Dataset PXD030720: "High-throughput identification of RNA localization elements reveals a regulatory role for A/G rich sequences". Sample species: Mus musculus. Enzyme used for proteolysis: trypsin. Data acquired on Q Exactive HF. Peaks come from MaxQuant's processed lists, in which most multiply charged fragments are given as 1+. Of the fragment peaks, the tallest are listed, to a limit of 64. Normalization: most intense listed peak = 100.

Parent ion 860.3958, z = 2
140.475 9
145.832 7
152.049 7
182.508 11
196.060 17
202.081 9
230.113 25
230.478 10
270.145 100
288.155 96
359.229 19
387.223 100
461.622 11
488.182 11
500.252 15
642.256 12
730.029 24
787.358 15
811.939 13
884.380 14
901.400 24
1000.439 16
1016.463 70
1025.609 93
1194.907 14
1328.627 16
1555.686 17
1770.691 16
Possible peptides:
* SSIVMGEPVSQSSNSNP - 90%
Modified residues: none; Theoretical neutral mass: 1718.7781 Da; Mass error: -0.6 ppm; Matched intensity: 58%; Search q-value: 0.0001; From protein: Polyribonucleotide nucleotidyltransferase 1, mitochondrial (Pnpt1, Q8K1R3); Location: 767-783; Protein's organism: Mus musculus; Precursor neutral mass: 1718.777 Da; Stretches of unproven order: S1-I3, M5-E7, P8-S15, N16-P17
Fragment annotation: 230.113 (y2), 1016.463 (y10), 288.155 (b3), 387.223 (b4), 901.400 (y9-H2O), 270.145 (b3-H2O), 500.252 (b5-H2O), 359.229 (a4), 202.081 (internal SN)